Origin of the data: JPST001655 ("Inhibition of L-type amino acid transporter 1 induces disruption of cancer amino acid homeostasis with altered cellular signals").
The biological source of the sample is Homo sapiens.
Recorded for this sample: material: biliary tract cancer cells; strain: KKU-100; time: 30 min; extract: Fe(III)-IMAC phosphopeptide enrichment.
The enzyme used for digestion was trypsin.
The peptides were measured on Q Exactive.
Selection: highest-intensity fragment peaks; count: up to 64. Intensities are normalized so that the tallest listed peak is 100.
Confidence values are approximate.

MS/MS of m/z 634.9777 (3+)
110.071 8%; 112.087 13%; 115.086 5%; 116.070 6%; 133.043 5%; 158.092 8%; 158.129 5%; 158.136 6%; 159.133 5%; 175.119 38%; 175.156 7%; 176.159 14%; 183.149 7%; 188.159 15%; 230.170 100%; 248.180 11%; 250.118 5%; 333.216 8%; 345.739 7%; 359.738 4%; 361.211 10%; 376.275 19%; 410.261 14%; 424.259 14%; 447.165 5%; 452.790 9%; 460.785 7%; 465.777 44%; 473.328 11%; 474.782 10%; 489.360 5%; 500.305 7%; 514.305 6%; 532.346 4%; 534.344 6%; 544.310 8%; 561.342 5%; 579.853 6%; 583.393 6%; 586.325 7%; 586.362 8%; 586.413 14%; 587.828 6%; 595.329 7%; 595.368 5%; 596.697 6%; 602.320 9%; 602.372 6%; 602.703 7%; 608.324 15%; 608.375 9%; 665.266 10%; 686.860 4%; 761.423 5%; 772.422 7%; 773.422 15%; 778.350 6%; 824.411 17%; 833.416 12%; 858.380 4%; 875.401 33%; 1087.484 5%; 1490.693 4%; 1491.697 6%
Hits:
1. [+229.1629]-MK[+229.1629]ET[+79.9663]PLSNC[+57.0215]ER 99%
Formula: C70[13C]8H134N19[15N]2O27PS2
Precursor error: -1.8 ppm
Share of listed intensity explained: 46%
Residues whose order the peaks leave open: S7-E10
Fragment ions: imm(R-NH3) at 112.087, imm(C(cam)) at 133.043, y1-NH3 at 158.092, y1 at 175.119, whole tag at 230.170, a1 at 333.216, b2(2+) at 359.738, b1 at 361.211, b3(2+) at 424.259, y3-NH3 at 447.165, b4-H3PO4(2+) at 465.777, b5-H3PO4(2+) at 514.305, parent-H3PO4(3+) at 602.320, y5 at 665.266, y6 at 778.350, y7-NH3 at 858.380, y7 at 875.401, y9-H3PO4 at 1087.484